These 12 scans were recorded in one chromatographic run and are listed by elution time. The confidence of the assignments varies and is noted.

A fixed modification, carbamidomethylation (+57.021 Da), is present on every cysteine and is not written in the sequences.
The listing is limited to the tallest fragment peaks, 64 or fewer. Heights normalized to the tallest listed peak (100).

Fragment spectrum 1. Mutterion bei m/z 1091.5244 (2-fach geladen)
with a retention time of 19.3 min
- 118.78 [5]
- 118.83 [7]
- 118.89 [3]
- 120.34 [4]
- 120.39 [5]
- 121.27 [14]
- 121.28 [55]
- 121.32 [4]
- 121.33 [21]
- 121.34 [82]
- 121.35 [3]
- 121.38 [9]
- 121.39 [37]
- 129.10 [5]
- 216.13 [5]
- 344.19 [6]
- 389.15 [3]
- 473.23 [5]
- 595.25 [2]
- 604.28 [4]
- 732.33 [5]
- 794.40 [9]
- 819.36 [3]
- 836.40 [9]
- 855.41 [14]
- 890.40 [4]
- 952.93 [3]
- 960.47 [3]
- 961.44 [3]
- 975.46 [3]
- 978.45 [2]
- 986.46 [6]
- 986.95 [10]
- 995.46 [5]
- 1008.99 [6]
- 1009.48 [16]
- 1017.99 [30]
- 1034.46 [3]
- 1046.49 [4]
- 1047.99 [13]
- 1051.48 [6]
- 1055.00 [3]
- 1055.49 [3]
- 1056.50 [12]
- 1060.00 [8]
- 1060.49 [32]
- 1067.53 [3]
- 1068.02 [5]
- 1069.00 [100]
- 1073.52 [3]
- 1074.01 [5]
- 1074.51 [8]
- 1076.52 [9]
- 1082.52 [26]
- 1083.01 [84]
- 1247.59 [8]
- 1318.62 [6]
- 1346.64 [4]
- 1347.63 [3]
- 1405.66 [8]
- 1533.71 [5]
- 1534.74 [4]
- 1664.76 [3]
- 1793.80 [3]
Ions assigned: -
Candidate: none found

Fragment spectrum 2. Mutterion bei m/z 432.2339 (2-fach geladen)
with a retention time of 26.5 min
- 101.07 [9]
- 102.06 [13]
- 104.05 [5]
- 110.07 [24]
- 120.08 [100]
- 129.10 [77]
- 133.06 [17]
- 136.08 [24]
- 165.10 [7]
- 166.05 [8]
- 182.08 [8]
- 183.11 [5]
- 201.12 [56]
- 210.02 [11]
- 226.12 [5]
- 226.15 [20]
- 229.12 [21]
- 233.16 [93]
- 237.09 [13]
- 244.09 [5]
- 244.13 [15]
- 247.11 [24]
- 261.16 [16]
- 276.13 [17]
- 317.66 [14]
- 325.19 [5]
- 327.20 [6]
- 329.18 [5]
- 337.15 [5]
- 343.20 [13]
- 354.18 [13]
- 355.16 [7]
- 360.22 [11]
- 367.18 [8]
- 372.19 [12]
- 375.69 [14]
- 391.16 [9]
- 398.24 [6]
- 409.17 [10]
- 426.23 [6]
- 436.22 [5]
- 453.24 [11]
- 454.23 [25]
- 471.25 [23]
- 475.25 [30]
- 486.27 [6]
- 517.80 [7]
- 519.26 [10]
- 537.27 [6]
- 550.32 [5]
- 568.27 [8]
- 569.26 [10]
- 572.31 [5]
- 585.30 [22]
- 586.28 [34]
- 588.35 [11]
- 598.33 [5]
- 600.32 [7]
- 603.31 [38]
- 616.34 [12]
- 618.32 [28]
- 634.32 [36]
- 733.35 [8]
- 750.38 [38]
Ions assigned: y1 +N at 133.06; y3 +KV at 360.22; y4 +D at 475.25; y5 +Q at 603.31; y6 +F at 750.38; y6^2+ at 375.69; b2 +IF at 261.16; y3-NH3 at 343.20; y5-H2O at 585.30; y5-NH3 at 586.28; y6-NH3 at 733.35; y6-NH3^2+ at 367.18; a2 at 233.16; QDK internal at 372.19; FQD internal at 391.16; QDKV internal at 471.25; FQDK internal at 519.26; Imm-Q at 101.07; Imm-F at 120.08
Candidate: IFQDKVN (0.95)
Backbone bonds with an ion: 5 of 6

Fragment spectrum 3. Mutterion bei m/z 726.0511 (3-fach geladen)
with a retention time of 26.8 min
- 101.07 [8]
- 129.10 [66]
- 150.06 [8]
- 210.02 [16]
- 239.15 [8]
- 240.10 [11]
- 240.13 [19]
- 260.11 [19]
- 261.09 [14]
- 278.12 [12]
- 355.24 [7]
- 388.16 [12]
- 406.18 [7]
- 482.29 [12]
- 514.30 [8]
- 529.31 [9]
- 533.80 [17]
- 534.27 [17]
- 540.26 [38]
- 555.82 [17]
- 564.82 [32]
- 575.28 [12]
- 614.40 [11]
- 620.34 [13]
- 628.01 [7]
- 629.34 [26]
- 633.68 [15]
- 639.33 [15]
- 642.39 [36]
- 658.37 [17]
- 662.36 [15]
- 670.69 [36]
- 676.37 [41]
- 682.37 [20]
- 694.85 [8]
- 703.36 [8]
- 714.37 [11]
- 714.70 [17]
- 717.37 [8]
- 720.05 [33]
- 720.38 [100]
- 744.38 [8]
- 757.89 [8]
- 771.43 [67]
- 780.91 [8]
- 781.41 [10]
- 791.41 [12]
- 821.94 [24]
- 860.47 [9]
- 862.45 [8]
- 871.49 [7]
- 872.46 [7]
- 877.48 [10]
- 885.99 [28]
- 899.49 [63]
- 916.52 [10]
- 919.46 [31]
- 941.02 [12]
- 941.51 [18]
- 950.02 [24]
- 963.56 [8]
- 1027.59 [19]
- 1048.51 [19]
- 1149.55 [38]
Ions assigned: -
Candidate: no reliable match

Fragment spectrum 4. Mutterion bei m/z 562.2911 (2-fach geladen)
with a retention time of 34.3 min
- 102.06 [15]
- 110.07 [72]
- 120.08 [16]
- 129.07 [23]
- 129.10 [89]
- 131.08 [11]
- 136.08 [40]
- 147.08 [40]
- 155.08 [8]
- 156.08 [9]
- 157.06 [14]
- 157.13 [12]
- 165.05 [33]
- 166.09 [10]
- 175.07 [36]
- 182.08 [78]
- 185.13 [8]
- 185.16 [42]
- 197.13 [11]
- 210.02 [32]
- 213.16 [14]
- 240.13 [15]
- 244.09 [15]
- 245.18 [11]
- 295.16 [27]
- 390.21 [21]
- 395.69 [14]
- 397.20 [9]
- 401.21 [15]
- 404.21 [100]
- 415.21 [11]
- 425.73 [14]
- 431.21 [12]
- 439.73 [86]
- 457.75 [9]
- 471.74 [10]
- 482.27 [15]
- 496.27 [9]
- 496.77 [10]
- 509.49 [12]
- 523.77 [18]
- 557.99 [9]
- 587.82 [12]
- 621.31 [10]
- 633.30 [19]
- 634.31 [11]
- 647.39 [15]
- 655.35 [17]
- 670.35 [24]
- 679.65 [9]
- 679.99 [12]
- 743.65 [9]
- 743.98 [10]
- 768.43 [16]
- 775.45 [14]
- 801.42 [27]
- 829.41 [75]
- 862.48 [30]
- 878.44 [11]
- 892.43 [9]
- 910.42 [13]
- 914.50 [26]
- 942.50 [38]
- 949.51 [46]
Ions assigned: y1 +Y at 182.08; y2 +I at 295.16; y5 +RPV at 647.39; y6 +Q at 775.45; y7 +S at 862.48; y8 +S at 949.51; b2 +SS at 175.07; b6 at 633.30; b8 +PV at 829.41; b8^2+ at 415.21; b9 +I at 942.50; b2-H2O at 157.06; b3-H2O at 244.09; a2 at 147.08; a8 at 801.42; a9 at 914.50; Imm-Y at 136.08
Candidate: SSSSQRPVIY (0.99)
Backbone bonds with an ion: 7 of 9

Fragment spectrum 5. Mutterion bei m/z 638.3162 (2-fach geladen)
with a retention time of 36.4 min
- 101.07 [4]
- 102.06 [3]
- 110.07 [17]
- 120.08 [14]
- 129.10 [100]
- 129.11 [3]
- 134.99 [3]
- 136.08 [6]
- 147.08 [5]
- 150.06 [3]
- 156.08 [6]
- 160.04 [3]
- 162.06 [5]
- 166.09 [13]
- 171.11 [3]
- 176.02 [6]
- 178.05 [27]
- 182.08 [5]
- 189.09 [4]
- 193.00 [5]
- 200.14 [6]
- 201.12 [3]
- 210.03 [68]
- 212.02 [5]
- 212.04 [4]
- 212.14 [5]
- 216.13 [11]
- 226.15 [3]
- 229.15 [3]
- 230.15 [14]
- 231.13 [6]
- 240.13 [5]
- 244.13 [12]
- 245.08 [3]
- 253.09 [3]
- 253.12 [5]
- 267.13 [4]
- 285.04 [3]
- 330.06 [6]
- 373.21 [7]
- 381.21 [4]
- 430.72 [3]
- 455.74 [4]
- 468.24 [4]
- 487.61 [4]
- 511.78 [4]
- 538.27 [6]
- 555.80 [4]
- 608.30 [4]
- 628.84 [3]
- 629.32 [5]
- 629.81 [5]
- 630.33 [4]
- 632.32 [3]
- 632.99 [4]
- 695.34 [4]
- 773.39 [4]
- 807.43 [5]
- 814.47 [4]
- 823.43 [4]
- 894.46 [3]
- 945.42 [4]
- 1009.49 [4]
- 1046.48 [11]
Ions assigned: y1 +F at 166.09; y2 +T at 267.13; y7 at 773.39; y9 +GD at 945.42; y10 +T at 1046.48; b2 +TK at 230.15; b10 at 1009.49; b2-H2O at 212.14; precursor-H2O^2+ at 629.32; precursor-NH3^2+ at 629.81; Imm-F at 120.08
Candidate: TKTGDKGFSSTF (0.85); else something unlisted (0.15)
Backbone bonds with an ion: 5 of 11

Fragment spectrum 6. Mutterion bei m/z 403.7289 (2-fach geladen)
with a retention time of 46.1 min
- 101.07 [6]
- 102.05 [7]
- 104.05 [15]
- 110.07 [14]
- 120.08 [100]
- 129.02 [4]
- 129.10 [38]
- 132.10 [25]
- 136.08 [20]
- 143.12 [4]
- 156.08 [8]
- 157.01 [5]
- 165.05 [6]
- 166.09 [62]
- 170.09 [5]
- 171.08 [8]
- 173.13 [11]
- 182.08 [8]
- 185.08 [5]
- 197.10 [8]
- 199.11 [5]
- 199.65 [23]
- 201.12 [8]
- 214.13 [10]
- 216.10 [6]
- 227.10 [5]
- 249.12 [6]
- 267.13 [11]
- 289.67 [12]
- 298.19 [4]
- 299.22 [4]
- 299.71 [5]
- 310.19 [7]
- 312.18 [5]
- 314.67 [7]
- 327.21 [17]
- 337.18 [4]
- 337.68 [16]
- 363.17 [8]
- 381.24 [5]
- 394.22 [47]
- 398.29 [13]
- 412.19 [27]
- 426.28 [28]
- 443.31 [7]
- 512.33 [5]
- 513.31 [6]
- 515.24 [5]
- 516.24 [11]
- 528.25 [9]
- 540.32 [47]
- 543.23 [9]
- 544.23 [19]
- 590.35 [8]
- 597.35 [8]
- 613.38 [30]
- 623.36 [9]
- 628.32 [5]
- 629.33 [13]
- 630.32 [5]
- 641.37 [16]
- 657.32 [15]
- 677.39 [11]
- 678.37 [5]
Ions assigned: y1 +F at 166.09; y2 +T at 267.13; b2 +GR at 214.13; b3 +L at 327.21; b4 +V at 426.28; b5 +N at 540.32; b6 +T at 641.37; y2-H2O at 249.12; y3-H2O at 363.17; b2-NH3 at 197.10; b3-NH3 at 310.19; b6-H2O at 623.36; b6-H2O^2+ at 312.18; a3 at 299.22; a4 at 398.29; a5 at 512.33; a6 at 613.38; Imm-F at 120.08
Candidate: GRLVNTF (0.85); else something unlisted (0.15)
Backbone bonds with an ion: 5 of 6

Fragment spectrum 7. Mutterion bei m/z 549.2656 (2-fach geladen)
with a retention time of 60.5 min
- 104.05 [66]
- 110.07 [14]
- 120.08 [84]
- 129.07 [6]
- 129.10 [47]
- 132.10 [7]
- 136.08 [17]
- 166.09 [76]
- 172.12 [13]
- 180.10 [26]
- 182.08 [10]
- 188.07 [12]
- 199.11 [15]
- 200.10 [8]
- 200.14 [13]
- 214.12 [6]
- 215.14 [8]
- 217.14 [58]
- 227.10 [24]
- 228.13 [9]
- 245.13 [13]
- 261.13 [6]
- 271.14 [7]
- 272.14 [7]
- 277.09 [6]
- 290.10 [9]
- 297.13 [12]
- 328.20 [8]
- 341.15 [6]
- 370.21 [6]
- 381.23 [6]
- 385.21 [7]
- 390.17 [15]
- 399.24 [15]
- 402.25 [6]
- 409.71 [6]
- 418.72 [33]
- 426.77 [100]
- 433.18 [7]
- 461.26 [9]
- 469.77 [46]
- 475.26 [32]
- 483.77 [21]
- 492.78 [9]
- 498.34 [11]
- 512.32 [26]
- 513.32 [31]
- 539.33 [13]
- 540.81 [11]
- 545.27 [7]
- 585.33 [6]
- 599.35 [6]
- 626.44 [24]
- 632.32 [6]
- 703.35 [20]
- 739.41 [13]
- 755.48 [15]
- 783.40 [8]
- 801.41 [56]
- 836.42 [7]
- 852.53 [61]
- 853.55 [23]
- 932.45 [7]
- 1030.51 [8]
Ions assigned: y1 +F at 166.09; y2 +M at 297.13; b2 +AG at 129.07; b3 +A at 200.10; b4 +K at 328.20; b5 +A at 399.24; b6 +I at 512.32; b7 +S at 599.35; b9 +SD at 801.41; b10 +M at 932.45; b5-H2O at 381.23; b9-H2O at 783.40; SSD internal at 290.10; Imm-M at 104.05; Imm-F at 120.08
Candidate: AGAKAISSDMF (0.99)
Backbone bonds with an ion: 8 of 10
Probably co-isolated: IM[+15.9949]ELINNVAKAHGGY, 3+, precursor 549.28. Ions: y1 at 182.08; b2 at 261.13; b3 at 390.17; y4 at 433.18; y6 at 632.32; y7 at 703.35; y10 at 1030.51

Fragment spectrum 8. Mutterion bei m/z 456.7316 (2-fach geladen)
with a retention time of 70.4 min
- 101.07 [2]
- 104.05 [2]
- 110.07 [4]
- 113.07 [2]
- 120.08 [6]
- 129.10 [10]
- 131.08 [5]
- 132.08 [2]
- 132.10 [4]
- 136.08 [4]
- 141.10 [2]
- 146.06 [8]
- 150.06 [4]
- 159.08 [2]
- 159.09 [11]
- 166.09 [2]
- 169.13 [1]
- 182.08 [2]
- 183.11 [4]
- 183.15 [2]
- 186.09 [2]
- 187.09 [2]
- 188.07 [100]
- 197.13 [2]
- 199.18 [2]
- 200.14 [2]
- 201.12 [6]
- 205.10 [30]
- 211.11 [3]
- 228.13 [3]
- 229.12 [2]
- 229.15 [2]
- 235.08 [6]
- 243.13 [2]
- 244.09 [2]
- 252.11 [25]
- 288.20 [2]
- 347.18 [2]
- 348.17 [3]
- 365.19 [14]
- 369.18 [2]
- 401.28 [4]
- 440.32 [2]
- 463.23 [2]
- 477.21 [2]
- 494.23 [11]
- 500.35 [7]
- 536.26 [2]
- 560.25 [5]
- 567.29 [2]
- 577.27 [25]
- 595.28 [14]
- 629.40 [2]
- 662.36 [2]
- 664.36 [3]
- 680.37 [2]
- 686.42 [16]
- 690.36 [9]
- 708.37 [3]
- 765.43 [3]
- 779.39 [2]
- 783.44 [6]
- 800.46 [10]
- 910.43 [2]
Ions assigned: y1 +W at 205.10; b2 +NH at 252.11; b3 +L at 365.19; b4 +E at 494.23; b5 +T at 595.28; b6 +I at 708.37; y1-H2O at 187.09; b2-NH3 at 235.08; b3-H2O at 347.18; b3-NH3 at 348.17; b4-NH3 at 477.21; b5-H2O at 577.27; b6-H2O at 690.36; a5 at 567.29; a6 at 680.37; Imm-H at 110.07; Imm-W at 159.09
Candidate: NHLETIW (0.90)
Backbone bonds with an ion: 5 of 6

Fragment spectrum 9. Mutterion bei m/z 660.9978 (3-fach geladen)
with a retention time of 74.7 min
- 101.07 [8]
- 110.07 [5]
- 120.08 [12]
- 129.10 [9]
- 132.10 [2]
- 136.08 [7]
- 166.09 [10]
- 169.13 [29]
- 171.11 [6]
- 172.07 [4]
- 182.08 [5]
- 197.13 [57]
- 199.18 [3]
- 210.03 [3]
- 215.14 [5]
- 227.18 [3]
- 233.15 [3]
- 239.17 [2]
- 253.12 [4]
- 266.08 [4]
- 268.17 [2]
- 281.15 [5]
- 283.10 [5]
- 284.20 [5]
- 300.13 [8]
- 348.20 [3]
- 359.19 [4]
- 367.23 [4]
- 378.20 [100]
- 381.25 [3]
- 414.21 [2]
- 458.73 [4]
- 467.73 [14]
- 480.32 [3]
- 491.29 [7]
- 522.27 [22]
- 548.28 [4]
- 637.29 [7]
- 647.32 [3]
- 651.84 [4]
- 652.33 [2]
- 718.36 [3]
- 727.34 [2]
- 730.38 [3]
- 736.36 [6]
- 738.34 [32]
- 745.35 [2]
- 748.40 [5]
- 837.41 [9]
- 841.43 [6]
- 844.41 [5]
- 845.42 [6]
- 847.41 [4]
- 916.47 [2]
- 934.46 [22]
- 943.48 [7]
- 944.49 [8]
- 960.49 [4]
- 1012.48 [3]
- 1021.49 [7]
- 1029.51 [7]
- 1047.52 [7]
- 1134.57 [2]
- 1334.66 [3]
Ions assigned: -
Candidate: not identified

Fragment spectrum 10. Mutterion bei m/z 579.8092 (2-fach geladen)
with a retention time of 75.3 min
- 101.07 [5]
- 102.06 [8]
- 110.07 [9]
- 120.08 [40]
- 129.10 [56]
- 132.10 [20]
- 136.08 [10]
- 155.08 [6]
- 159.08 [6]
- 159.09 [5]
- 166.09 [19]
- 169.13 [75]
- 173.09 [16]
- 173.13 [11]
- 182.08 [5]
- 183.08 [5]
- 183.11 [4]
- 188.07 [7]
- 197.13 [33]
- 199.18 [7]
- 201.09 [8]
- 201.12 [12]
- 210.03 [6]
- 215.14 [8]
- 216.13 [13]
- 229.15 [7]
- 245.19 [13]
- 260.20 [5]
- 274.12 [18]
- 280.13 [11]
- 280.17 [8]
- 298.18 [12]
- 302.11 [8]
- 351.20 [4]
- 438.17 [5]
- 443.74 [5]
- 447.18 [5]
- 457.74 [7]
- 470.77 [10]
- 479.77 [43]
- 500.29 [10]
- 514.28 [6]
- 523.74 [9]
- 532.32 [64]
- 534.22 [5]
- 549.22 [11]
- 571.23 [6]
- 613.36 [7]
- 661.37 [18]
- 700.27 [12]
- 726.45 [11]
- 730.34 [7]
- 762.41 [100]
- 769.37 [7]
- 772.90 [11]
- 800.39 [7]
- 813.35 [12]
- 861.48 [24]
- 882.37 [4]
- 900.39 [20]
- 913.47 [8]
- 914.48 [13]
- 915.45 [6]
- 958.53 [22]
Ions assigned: y1 +L at 132.10; y4 +PRF at 532.32; y5 +E at 661.37; y6 +T at 762.41; y7 +V at 861.48; y8 +P at 958.53; y8^2+ at 479.77; b2 +EA at 201.09; y8-H2O^2+ at 470.77; b2-H2O at 183.08; b3-H2O at 280.13; a1 at 102.06; a2 at 173.09; PV-CO internal at 169.13; VT-CO internal at 173.13; VT-H2O internal at 183.11; PV internal at 197.13; VT internal at 201.12; PVT-H2O internal at 280.17; PVT internal at 298.18; Imm-F at 120.08
Candidate: EAPVTEPRFL (0.99)
Backbone bonds with an ion: 6 of 9

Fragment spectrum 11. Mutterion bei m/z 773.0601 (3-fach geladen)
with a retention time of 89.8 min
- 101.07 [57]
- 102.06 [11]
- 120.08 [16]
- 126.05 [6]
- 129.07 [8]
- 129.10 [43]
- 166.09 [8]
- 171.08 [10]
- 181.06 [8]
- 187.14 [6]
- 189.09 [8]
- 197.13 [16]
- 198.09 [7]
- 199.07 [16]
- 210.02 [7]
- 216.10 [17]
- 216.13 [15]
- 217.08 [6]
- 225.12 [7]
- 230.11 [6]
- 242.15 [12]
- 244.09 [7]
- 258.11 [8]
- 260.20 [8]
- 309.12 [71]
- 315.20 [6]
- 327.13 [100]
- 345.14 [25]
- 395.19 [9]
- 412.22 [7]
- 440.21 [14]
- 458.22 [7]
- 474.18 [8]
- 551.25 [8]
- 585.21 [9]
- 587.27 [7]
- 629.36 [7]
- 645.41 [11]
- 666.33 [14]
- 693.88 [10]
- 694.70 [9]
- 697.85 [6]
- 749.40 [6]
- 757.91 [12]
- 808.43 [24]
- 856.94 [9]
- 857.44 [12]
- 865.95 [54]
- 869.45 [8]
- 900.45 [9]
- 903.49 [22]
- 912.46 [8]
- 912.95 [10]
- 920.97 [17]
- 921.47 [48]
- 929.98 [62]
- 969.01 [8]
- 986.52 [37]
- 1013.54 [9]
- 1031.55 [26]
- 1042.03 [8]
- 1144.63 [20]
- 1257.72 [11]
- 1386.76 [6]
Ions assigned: -
Candidate: unassigned

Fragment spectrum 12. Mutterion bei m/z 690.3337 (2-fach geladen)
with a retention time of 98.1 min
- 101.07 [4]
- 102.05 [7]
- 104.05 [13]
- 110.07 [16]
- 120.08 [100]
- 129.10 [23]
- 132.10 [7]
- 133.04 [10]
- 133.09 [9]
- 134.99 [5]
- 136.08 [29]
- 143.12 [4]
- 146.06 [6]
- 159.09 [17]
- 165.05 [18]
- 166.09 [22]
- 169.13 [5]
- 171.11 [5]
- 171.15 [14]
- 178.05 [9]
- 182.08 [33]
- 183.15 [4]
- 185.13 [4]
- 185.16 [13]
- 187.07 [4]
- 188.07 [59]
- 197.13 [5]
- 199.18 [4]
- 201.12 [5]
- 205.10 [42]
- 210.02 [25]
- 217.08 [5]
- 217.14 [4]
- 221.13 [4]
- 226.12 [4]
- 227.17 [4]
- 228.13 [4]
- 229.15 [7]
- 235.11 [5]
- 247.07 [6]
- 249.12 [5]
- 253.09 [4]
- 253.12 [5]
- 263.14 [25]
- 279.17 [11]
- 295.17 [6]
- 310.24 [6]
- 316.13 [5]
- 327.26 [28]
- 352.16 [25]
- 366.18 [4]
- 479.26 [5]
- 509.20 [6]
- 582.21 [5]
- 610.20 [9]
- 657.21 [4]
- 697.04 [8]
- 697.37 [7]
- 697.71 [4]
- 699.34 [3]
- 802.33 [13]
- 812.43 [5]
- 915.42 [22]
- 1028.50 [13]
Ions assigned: y1 +W at 205.10; y2 +F at 352.16; b2 +TD at 217.08; b7 at 802.33; b8 +L at 915.42; b9 +I at 1028.50; HDL internal at 366.18; HDLI internal at 479.26; Imm-H at 110.07; Imm-F at 120.08; Imm-W at 159.09
Candidate: TDFSVHDLIFW (0.95)
Backbone bonds with an ion: 5 of 10

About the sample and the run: This sample is of Homo sapiens origin. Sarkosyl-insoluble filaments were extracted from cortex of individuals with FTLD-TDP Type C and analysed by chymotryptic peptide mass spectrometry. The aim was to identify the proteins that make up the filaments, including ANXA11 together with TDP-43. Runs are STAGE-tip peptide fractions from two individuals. Digestion: chymotrypsin. Which instrument and fragmentation? Q Exactive Plus and HCD.